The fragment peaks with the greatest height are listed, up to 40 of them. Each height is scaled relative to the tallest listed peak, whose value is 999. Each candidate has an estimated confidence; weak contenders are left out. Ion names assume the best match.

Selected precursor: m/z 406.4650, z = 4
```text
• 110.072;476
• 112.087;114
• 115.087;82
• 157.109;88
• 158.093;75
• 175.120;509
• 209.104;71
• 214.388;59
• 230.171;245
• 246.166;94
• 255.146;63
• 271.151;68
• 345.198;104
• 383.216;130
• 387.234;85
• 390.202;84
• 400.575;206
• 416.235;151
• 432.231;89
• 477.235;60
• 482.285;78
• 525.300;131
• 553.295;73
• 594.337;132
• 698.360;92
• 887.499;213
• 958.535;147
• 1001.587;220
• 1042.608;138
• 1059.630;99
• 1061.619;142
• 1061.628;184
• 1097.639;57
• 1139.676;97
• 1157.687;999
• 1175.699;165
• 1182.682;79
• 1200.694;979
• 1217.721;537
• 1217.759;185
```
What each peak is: 110.07 is imm. H | 112.09 is imm. R-NH3 | 157.11 is y1-H2O+ | 158.09 is y1-NH3+ | 175.12 is y1+ | 230.17 is tag ion | 255.15 is y2-NH3+ | 390.20 is b1+ | 477.24 is b2+ | 594.34 is y5+ | 887.50 is y7+ | 958.54 is y8+
Possible sequences:
  [+229.1629]-C[+57.0215]SSTAHRPPQPR, probability 99%
PTMs: a TMT 6/10/11-plex tag on the N-terminus and carbamidomethylation on C1
Elemental formula: C64[13C]4H112N23[15N]O20S
Theoretical neutral mass: 1621.8310 Da
Precursor mass error: -0.1 ppm
Explained intensity: 29%
Bond coverage: 6 of 11
Source protein: GAS2-like protein 1 (GAS2L1, Q99501)
Location: 276-287
Protein's organism: Homo sapiens
Precursor neutral mass: 1621.831 Da
Residues the ladder does not order: S3-T4, H6-R7, P8-P11

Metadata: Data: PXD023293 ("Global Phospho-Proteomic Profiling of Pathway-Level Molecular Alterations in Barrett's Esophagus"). The biological material was derived from Homo sapiens. Sample conditions: material: esophageal biopsy; multiplexed: Barrett's esophagus, paired adjacent normal and non-Barrett's control biopsies. Proteolysis: trypsin. Instrument: Q Exactive HF-X. Charge deconvolution was applied to those fragments whose charge was readable.